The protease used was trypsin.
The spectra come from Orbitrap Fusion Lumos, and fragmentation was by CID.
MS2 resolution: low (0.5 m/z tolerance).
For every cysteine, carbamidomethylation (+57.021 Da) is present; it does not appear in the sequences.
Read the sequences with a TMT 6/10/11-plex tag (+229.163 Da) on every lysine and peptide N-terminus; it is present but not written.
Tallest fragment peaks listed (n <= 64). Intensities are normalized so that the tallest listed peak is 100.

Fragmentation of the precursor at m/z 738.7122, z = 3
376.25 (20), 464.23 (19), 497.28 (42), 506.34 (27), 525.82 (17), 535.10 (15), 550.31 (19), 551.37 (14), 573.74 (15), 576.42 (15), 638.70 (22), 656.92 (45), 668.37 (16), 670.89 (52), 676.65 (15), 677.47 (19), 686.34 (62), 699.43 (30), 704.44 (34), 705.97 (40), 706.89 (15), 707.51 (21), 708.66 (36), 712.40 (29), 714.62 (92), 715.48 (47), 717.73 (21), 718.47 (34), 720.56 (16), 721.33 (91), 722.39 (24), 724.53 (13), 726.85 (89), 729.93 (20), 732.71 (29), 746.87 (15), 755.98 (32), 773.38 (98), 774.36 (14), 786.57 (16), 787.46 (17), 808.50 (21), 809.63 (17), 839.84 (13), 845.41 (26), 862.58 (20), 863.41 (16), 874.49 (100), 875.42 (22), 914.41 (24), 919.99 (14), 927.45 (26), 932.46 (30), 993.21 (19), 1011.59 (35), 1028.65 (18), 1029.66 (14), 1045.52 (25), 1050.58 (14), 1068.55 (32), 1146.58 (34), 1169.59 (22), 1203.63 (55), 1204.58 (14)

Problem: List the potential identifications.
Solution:
1. PNCIMSLTGHTSPVESVR	very high, 99%

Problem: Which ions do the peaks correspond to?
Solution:
686.34  y6
773.38  y7
874.49  y8
1011.59  y9
506.34  y9++
1068.55  y10
535.10  y10++
1169.59  y11
845.41  b5
932.46  b6
1045.52  b7
1146.58  b8
1203.63  b9
670.89  b10++
721.33  b11++
927.45  b15++
668.37  y6-H2O
1050.58  y10-H2O
914.41  b6-H2O
712.40  b11-H2O++
755.98  b12-H2O++
732.71  precursor-H2O+++
774.36  y7 isotope
875.42  y8 isotope
1204.58  b9 isotope

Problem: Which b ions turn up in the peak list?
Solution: b5, b6, b7, b8, b9, b10, b11 and b15.